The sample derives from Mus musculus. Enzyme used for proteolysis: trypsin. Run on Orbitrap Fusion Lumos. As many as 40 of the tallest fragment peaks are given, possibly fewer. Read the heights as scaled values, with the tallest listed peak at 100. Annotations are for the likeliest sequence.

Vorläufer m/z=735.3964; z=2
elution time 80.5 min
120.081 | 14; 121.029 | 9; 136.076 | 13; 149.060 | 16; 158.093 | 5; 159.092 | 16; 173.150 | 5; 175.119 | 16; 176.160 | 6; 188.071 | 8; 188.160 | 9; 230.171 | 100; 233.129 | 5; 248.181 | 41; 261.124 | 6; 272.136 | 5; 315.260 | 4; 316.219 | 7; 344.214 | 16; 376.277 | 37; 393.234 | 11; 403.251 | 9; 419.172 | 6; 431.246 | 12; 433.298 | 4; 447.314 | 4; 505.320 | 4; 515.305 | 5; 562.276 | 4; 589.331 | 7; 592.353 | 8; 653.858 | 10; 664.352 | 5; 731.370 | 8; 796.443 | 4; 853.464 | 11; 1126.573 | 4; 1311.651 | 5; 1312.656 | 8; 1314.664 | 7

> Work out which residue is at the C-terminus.
K, lysine.

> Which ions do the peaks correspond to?
y1+ +K(+229.16) 376.277
y2+ +E 505.320
y3+ +S 592.353
y5+ +GF 796.443
y6+ +G 853.464
y8+ +SW 1126.573
b1+ +(+229.16)-N 344.214
b2+ +S 431.246
b5+ +WGG 731.370
a1+ 316.219
a2+ 403.251
a3+ 589.331
F immonium 120.081
W immonium 159.092
tag ion 230.171

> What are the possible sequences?
(+229.16)-NSWGGFSEK(+229.16) (0.99)

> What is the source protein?
Atlastin-1 (Atl1, Q8BH66), residues 9 to 17.